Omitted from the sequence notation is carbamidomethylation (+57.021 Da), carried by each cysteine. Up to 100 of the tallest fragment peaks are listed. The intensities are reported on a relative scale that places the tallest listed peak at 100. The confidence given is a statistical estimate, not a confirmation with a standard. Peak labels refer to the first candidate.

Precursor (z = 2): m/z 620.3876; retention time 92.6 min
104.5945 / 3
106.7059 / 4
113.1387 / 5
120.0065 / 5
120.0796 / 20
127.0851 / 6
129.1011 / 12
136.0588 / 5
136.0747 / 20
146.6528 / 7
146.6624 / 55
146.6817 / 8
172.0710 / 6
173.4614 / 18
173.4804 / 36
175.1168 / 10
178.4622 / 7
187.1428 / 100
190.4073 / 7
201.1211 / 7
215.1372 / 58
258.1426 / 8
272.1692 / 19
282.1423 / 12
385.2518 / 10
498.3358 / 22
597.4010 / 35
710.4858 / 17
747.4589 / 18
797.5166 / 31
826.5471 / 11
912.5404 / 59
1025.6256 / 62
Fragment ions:
y1+ +R 175.12
y2+ +P 272.17
y3+ +I 385.25
y4+ +L 498.34
y5+ +V 597.40
y6+ +L 710.49
y7+ +S 797.52
y8+ +D 912.54
y9+ +I 1025.63
b2+ +TL 215.14
a2+ 187.14
internal-SL 201.12
Ranking:
1. TLIDSLVLIPR (prob. 0.99)
Modifications: none
Molecular formula: C57H102N14O16
Calculated mass: 1238.7598 Da
Matched intensity: 61%
Backbone bonds with an ion: 9 of 10
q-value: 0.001
Precursor neutral mass: 1238.761 Da

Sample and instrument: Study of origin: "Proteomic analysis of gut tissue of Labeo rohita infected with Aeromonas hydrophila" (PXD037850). The sample is from Labeo rohita. Recorded for this sample: material: intestine tissue; treatment: vehicle (PBS injection); time: 48 hours post infection. The proteins underwent trypsin digestion. MS2 spectra: HCD, acquired on Orbitrap Fusion.